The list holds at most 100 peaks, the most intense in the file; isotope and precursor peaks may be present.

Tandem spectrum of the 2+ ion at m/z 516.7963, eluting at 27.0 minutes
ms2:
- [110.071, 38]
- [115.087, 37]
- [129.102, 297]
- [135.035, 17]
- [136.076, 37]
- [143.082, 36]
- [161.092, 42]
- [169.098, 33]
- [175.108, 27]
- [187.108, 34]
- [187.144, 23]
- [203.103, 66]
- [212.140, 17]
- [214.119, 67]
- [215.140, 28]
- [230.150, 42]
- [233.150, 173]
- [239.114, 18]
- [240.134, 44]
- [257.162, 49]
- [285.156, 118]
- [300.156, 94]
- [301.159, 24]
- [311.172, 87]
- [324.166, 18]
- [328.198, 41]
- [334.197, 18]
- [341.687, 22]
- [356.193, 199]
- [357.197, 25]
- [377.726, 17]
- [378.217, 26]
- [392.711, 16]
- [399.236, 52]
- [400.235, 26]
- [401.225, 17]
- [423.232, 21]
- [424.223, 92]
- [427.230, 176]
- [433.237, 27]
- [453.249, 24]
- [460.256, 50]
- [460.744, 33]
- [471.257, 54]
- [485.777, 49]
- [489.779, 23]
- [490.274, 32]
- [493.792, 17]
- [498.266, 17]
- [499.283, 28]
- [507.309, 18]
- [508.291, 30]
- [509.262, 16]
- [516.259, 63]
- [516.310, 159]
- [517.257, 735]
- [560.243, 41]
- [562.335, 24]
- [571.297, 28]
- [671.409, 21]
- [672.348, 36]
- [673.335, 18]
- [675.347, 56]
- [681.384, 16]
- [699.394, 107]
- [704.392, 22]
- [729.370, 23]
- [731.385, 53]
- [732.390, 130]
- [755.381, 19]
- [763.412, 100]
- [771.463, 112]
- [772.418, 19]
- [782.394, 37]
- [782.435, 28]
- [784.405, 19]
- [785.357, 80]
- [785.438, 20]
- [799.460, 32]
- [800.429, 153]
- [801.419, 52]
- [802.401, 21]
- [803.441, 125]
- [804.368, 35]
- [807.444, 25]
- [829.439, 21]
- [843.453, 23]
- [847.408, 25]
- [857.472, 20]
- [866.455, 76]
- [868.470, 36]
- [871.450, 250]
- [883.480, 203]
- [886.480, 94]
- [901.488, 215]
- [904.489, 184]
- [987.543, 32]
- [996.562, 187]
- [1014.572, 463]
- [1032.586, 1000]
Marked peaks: y2+ +TI = 233.150; y3+ +T = 334.197; y4+ +H = 471.257; y6+ +GF = 675.347; y7+ +K = 803.441; y8+ +T = 904.489; b2+ +KT = 230.150; b5+ +KGF = 562.335; b6+ +H = 699.394; b8+ +TT = 901.488; y2-H2O+ = 215.140; y4-H2O+ = 453.249; y7-H2O+ = 785.438; y8-H2O+ = 886.480; b2-H2O+ = 212.140; b6-H2O+ = 681.384; b6-NH3++ = 341.687; b7-H2O+ = 782.435; b8-H2O+ = 883.480; precursor+ = 1032.586; H immonium = 110.071
First choice: KTKGFHTTI
Reliability: 0.99
Share of listed intensity explained: 32%; Taxon: Homo sapiens; Precursor neutral mass: 1031.578 Da; Order taken from the database: G4-F5

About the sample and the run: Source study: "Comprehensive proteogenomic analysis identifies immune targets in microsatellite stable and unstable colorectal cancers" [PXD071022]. Source organism: Homo sapiens. The sample: material: primary tumor tissue (colon); clinical group: colorectal adenocarcinoma; extract: HLA class I peptides (W6/32 immunoprecipitation). The analysis was done without digesting the sample with a protease. Spectra from Orbitrap Ascend.